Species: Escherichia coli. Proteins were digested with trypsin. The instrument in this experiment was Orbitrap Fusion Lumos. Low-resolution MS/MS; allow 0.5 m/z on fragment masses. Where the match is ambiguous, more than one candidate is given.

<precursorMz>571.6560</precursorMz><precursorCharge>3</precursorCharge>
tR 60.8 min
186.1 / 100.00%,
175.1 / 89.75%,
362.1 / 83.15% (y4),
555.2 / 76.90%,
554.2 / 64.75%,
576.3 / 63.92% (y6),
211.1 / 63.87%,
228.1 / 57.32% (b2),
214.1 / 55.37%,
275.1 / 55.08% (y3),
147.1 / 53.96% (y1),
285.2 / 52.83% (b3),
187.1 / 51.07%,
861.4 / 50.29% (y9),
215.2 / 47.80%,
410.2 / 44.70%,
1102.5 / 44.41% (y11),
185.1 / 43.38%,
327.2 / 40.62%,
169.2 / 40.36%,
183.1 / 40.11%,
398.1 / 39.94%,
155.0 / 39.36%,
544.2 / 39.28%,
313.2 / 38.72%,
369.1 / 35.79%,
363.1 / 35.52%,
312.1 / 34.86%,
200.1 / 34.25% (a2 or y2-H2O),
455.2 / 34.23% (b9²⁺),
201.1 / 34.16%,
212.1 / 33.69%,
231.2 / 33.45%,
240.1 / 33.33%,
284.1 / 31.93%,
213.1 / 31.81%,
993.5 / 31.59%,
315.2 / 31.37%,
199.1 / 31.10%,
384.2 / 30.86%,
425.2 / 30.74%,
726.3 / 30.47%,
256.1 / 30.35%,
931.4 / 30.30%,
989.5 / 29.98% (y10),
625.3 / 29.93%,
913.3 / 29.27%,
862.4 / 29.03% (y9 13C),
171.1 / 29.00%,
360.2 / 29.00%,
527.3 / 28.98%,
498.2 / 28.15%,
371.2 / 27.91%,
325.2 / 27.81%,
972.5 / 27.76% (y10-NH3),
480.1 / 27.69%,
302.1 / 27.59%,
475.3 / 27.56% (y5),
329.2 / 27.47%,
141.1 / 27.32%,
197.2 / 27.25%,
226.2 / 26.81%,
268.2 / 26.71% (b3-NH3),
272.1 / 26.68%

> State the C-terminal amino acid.
Lysine, symbol K.

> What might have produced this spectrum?
VQGPTKLQGEVTISGAK, high, 99%

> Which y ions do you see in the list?
y1, y3, y4, y5, y6, y9, y10 and y11.